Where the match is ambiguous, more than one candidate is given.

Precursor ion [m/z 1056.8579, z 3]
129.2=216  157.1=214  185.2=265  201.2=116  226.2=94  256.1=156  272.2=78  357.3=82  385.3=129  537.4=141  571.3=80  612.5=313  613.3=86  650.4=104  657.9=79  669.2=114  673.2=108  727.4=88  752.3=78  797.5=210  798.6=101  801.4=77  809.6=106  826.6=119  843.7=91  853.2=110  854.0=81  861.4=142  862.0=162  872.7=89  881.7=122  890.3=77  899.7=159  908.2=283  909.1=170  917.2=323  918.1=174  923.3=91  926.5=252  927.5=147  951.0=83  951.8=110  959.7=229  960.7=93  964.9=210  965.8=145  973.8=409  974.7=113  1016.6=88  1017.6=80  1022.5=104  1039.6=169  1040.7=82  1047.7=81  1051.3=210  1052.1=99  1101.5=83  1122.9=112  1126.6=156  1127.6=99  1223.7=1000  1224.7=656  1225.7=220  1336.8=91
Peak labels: 537.4 y5, 650.4 y6, 797.5 y7, 926.5 y8, 1039.6 y9, 1126.6 y10, 1223.7 y11, 612.5 y11^2, 1336.8 y12, 185.2 b2, 256.1 b3, 385.3 b4, 571.3 b6, 752.3 b14^2, 809.6 b15^2, 853.2 b16^2, 917.2 b17^2, 973.8 b18^2, 908.2 b17-18^2, 357.3 a4, 157.1 a2 or y1-18, 1022.5 y9-17 or b19^2, 798.6 y7+i, 927.5 y8+i, 1040.7 y9+i, 1224.7 y11+i
First choice: ALAEADSTKKEEETNSQLPSLEFLSSTSR [99%]
Mods: none; Formula: C133H218N36O53; Precursor mass error: +1.5 ppm; Matched intensity: 56%; From protein: Zinc finger and BTB domain-containing protein 3 (ZBTB3, Q9H5J0); Organism: Homo sapiens

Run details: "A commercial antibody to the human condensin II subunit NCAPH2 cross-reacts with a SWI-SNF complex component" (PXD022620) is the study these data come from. The origin of the sample is Homo sapiens. The sample: extract: on-bead tryptic digest of immunoprecipitate; method: Orbitrap Fusion. Proteins were subjected to digestion with trypsin. Fragmentation was carried out by HCD. Fragment masses are of low resolution, good to about 0.5 m/z.